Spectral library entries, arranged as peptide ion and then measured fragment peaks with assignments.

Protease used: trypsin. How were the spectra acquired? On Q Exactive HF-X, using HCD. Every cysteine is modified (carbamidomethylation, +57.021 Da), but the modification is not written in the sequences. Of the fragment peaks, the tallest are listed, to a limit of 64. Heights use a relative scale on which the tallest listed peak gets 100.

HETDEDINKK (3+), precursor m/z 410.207
101.073 8
102.057 20 imm. E
110.073 39 imm. H
120.083 100
129.104 57 y1-H2O+
130.088 17 y1-NH3+
136.078 81
145.100 6
147.115 26 y1+
166.089 5
173.095 5
173.131 7
175.121 14
183.116 28
185.168 11
200.142 6
201.127 7
225.102 7
226.122 11
239.118 5 a2+
243.149 5
248.164 7
251.674 11 y4++
253.133 6
267.109 19 b2+
275.212 6 y2+
283.148 55
295.641 7
300.914 5
300.956 7
306.124 5
311.144 8
324.136 5
331.179 6
340.131 7
364.706 7 y6-H2O++
365.198 11 y6-NH3++
368.162 6 b3+
372.230 5 y3-NH3+
389.258 20 y3+
401.719 5
404.889 11
437.188 8
444.226 43
457.748 7
458.257 6
465.253 9
466.753 10
479.304 10
483.189 30 b4+
493.264 12
502.272 10
502.343 8 y4+
508.226 62
524.313 5
528.837 8
607.295 16
608.289 6
612.235 10 b5+
617.372 8 y5+
671.289 23
680.408 14
727.263 17 b6+
830.417 7
Confidence: fairly high

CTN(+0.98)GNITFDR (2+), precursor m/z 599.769
120.083 4 imm. F
125.073 3
129.104 8
130.088 5
133.045 9 a1+
133.088 4
136.077 2
143.083 3
147.115 12
153.068 2
157.136 2
161.040 2
167.084 2
171.079 9
175.121 9 y1+
184.110 3
189.072 8
212.106 18
216.082 2
217.066 2
234.094 16 a2+
244.095 2
260.200 3
262.089 8 b2+
279.138 2
280.169 1
287.102 2 int. N(+0.98)GN
290.150 3 y2+
297.124 6
325.191 4
327.205 3
375.137 1
386.209 2 int. GNIT
401.209 2
410.208 2
418.271 5
427.740 12
436.253 100
436.315 2
437.208 4
454.235 3
519.752 2 y9++
538.268 15 y4+
547.316 8
572.349 4
582.336 6
590.761 3 precursor-H2O++
593.272 2
594.297 2
612.307 4
651.353 5 y5+
654.370 2
660.402 15
685.339 1
725.399 4
757.419 2
765.399 3 y6+
774.445 16
822.421 8 y7+
855.391 1
871.500 7
920.429 3 y8-NH3+
937.449 28 y8+
1038.500 5 y9+
Confidence: high

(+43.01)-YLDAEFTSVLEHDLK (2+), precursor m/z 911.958
120.083 23 imm. F
129.104 13 y1-H2O+
130.087 14 y1-NH3+
133.088 26
136.077 53 imm. Y
146.434 11
147.114 20 y1+
167.321 9
175.120 15
177.114 11
179.083 45 a1+
183.153 13
187.073 12 int. DA
207.079 100 b1+
228.137 37
229.120 13 int. LD
246.683 11
249.165 22
260.200 26 y2+
261.127 33
277.156 17
300.159 15 int. LDA
300.922 65
300.963 20
316.117 20 int. DAE
320.163 35 b2+
347.205 13
374.212 41
392.186 35
418.165 15
419.211 21
419.274 22
435.190 64 b3+
469.263 12
506.228 43 b4+
512.289 33 y4+
521.281 47 y9++
537.272 21
539.255 15
554.209 11
589.555 12
635.272 30 b5+
636.354 15
641.341 17 y5+
684.343 17
749.396 20
754.410 35 y6+
808.922 17 y14++
853.470 15 y7+
864.479 13
890.462 15
903.453 16 precursor-NH3++
940.506 37 y8+
1041.573 58 y9+
1042.557 26
1188.640 70 y10+
1317.674 30 y11+
1389.712 14
1496.684 23
1503.733 35 y13+
Confidence: fairly high